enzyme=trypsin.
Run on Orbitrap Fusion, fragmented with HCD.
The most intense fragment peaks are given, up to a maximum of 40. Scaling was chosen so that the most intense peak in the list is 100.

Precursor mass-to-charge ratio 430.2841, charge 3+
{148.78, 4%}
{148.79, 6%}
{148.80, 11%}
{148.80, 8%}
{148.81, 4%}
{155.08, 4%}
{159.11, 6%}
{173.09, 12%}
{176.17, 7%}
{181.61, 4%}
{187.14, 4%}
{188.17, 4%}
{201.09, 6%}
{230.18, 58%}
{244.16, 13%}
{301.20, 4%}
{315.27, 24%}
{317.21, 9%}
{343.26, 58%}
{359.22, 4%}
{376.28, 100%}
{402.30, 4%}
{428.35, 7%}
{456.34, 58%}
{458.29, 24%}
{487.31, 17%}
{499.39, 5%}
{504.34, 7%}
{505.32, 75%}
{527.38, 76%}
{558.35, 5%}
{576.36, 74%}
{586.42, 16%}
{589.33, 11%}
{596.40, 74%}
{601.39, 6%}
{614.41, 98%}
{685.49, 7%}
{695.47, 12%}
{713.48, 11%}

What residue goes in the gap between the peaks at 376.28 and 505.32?
The residue mass of glutamate (E) is 129.04, which matches the gap of 129.04.

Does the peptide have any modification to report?
Yes. Reportable: a TMT 6/10/11-plex tag on the N-terminus and a TMT 6/10/11-plex tag on K8.

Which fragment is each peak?
y1 +K(tmt) 376.28
y2 +E 505.32
y3 +A 576.36
b1 +(tmt)-I 343.26
b2 +I 456.34
b3 +A 527.38
b4 +S 614.41
b5 +V 713.48
y2-H2O 487.31
y2-H2O++ 244.16
y3-H2O 558.35
b4-H2O 596.40
b5-H2O 695.47
a1 315.27
a2 428.35
a3 499.39
a4 586.42
a5 685.49

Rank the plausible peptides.
(tmt)-IIASVAEK(tmt) (prob. 0.99)

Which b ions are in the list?
b1, b2, b3, b4 and b5.

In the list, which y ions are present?
y1, y2 and y3.

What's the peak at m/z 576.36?
m/z 576.36 is due to y3, that is, the last 3 residues (AEK), charge 1+.

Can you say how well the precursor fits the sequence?
Error +10.6 ppm vs. calculated m/z 430.2795.